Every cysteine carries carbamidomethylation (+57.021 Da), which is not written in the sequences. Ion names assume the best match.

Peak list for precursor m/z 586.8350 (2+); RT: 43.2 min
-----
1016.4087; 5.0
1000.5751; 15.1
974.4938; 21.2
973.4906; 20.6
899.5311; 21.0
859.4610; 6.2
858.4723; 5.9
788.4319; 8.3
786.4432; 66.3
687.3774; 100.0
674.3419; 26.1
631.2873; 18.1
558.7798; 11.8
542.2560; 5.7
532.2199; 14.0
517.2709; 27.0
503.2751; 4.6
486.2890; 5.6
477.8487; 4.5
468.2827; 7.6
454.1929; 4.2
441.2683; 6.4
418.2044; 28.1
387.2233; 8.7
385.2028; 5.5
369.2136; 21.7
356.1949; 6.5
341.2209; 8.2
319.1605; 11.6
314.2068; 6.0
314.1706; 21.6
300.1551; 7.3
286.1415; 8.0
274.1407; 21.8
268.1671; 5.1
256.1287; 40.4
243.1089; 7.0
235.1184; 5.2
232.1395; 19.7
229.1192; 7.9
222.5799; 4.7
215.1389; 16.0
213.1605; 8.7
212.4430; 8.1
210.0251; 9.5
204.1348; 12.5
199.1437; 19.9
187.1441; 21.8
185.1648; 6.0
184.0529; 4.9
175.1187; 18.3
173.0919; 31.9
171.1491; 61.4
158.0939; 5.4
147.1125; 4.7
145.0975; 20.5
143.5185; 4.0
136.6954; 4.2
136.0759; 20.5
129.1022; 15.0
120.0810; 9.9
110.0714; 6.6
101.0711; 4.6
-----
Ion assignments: 175.12 -> y1, 232.14 -> y2, 418.20 -> y4, 517.27 -> y5, 687.38 -> y7, 786.44 -> y8, 899.53 -> y9, 1000.58 -> y10, 173.09 -> b2, 274.14 -> b3, 387.22 -> b4, 486.29 -> b5, 158.09 -> y1-17, 286.14 -> y6-17^2+, 441.27 -> y9-18^2+, 256.13 -> b3-18, 369.21 -> b4-18, 468.28 -> b5-18, 145.10 -> a2, 185.16 -> int(LV-28), 187.14 -> int(TL-28), 213.16 -> int(LV), 215.14 -> int(TL), 314.21 -> int(TLV)
Candidate peptides: {"TATLVVAVGEGR": "99%"}
Formula: C50H89N15O17
Mass error: -0.5 ppm
Bonds covered: 8 of 11
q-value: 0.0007
Order not fixed by the main ion series: T1-A2, V6-A7, G9-E10
Apparently also in the isolation window: VVDALGNAIDGK, charge 2, m/z 586.32; its peaks: 147.11 -> y1, 199.14 -> b2, 204.13 -> y2, 314.17 -> b3, 319.16 -> y3, 674.34 -> y7, 858.47 -> y9, 973.49 -> y10

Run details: Digested with trypsin.